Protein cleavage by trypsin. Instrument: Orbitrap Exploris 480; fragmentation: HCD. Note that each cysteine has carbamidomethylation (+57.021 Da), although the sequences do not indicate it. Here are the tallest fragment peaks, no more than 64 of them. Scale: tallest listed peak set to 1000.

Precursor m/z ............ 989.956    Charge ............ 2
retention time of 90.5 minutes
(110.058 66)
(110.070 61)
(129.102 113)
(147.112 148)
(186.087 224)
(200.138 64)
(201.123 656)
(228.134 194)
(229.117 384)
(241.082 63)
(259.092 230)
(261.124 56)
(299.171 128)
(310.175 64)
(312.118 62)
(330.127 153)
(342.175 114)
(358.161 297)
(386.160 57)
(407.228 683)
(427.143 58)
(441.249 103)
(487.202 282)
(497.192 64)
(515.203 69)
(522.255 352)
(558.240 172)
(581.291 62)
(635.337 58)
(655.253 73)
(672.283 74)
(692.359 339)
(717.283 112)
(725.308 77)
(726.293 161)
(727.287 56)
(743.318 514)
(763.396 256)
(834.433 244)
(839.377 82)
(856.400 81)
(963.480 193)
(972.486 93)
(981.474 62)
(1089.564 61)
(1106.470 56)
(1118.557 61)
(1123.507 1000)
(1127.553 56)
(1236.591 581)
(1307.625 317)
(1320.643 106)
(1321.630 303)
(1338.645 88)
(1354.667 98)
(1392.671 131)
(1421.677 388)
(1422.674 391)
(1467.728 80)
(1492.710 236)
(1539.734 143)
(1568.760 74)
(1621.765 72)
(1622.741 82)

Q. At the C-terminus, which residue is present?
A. Lysine, i.e. K.

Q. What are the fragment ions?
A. 147.112 is y1 | 310.175 is y2 | 407.228 is y3 | 522.255 is y4 | 635.337 is y5 | 692.359 is y6 | 763.396 is y7 | 834.433 is y8 | 963.480 is y9 | 1123.507 is y10 | 1236.591 is y11 | 1307.625 is y12 | 1421.677 is y13 | 1492.710 is y14 | 229.117 is b2 | 358.161 is b3 | 487.202 is b4 | 558.240 is b5 | 672.283 is b6 | 743.318 is b7 | 856.400 is b8 | 129.102 is y1-H2O | 1106.470 is y10-NH3 | 655.253 is b6-NH3 | 725.308 is b7-H2O | 726.293 is b7-NH3 | 839.377 is b8-NH3 | 201.123 is a2 | 186.087 is AN internal | 241.082 is EE-H2O internal | 259.092 is EE internal | 261.124 is PY internal | 299.171 is NAI internal | 312.118 is EEA-H2O internal | 330.127 is EEA internal | 1422.674 is y13 isotope

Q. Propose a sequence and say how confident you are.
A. DIEEANAICEAAGLDPYK
How sure: 99%